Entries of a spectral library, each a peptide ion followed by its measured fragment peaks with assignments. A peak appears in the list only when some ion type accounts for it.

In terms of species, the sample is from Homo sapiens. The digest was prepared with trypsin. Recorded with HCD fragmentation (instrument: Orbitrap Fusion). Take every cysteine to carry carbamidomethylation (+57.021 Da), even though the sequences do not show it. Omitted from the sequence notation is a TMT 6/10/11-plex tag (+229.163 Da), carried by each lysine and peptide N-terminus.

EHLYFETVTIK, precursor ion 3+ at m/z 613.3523
mz:120.080 | height:440 | ann:immonium F;
mz:136.075 | height:874 | ann:immonium Y;
mz:173.128 | height:112 | ann:int(TV-CO);
mz:201.123 | height:76 | ann:int(TV);
mz:213.087 | height:69 | ann:int(ET-H2O);
mz:230.169 | height:316 | ann:whole tag;
mz:231.097 | height:26 | ann:int(ET);
mz:248.639 | height:112 | ann:b2 2+;
mz:249.121 | height:31 | ann:int(FE-CO);
mz:277.117 | height:103 | ann:int(FE);
mz:277.152 | height:28 | ann:int(LY);
mz:283.143 | height:108 | ann:int(YF-CO);
mz:302.169 | height:29 | ann:int(TVT);
mz:305.180 | height:383 | ann:b3 2+;
mz:311.137 | height:54 | ann:int(YF);
mz:331.213 | height:28 | ann:a1;
mz:359.210 | height:169 | ann:b1;
mz:360.157 | height:130 | ann:int(FET-H2O);
mz:376.274 | height:757 | ann:y1;
mz:378.165 | height:50 | ann:int(FET);
mz:386.712 | height:393 | ann:b4 2+;
mz:460.245 | height:99 | ann:b5 2+;
mz:468.275 | height:141 | ann:a2;
mz:489.358 | height:440 | ann:y2;
mz:496.270 | height:1000 | ann:b2;
mz:524.766 | height:96 | ann:b6 2+;
mz:566.283 | height:120 | ann:b7-H2O 2+;
mz:581.359 | height:112 | ann:a3;
mz:590.406 | height:714 | ann:y3;
mz:609.353 | height:813 | ann:b3;
mz:689.472 | height:190 | ann:y4;
mz:744.424 | height:57 | ann:a4;
mz:772.414 | height:443 | ann:b4;
mz:790.521 | height:140 | ann:y5;
mz:901.545 | height:38 | ann:y6-H2O;
mz:1048.531 | height:60 | ann:b6;
mz:1131.562 | height:36 | ann:b7-H2O;
mz:1132.557 | height:38 | ann:b7-H2O iso1
P(correct): 0.99

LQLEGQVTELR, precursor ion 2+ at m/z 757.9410
mz:158.092 | height:140 | ann:y1-NH3;
mz:175.119 | height:577 | ann:y1;
mz:186.088 | height:96 | ann:int(GQ);
mz:230.170 | height:1000 | ann:whole tag;
mz:271.176 | height:144 | ann:y2-NH3;
mz:288.202 | height:513 | ann:y2;
mz:315.259 | height:293 | ann:a1;
mz:343.254 | height:402 | ann:b1;
mz:471.312 | height:406 | ann:b2;
mz:518.291 | height:68 | ann:y4;
mz:556.401 | height:97 | ann:a3;
mz:584.393 | height:220 | ann:b3;
mz:685.445 | height:50 | ann:a4;
mz:713.439 | height:282 | ann:b4;
mz:748.925 | height:49 | ann:precursor-H2O 2+;
mz:749.426 | height:58 | ann:precursor-NH3 2+;
mz:770.458 | height:128 | ann:b5;
mz:802.439 | height:311 | ann:y7;
mz:870.523 | height:102 | ann:a6;
mz:898.519 | height:387 | ann:b6;
mz:931.484 | height:168 | ann:y8;
mz:997.576 | height:129 | ann:b7;
mz:1044.563 | height:140 | ann:y9;
mz:1154.612 | height:61 | ann:y10-H2O;
mz:1155.612 | height:79 | ann:y10-H2O iso1;
mz:1172.609 | height:232 | ann:y10;
mz:1227.672 | height:134 | ann:b9
P(correct): 0.99

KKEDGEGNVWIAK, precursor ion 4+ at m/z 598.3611
mz:159.091 | height:706 | ann:immonium W;
mz:230.170 | height:467 | ann:whole tag;
mz:365.228 | height:35 | ann:y4-NH3 2+;
mz:376.275 | height:426 | ann:y1;
mz:396.925 | height:62 | ann:b4 3+;
mz:397.257 | height:65 | ann:b4 3+ iso1;
mz:447.312 | height:913 | ann:y2;
mz:458.944 | height:51 | ann:b6 3+;
mz:477.950 | height:38 | ann:b7 3+;
mz:515.966 | height:372 | ann:b8 3+;
mz:548.987 | height:66 | ann:b9 3+;
mz:560.397 | height:506 | ann:y3;
mz:594.880 | height:175 | ann:b4 2+;
mz:687.912 | height:107 | ann:b6 2+;
mz:716.421 | height:95 | ann:b7 2+;
mz:746.477 | height:185 | ann:y4;
mz:764.938 | height:43 | ann:b8-NH3 2+;
mz:773.445 | height:1000 | ann:b8 2+;
mz:822.982 | height:215 | ann:b9 2+;
mz:916.025 | height:36 | ann:b10 2+
P(correct): 0.99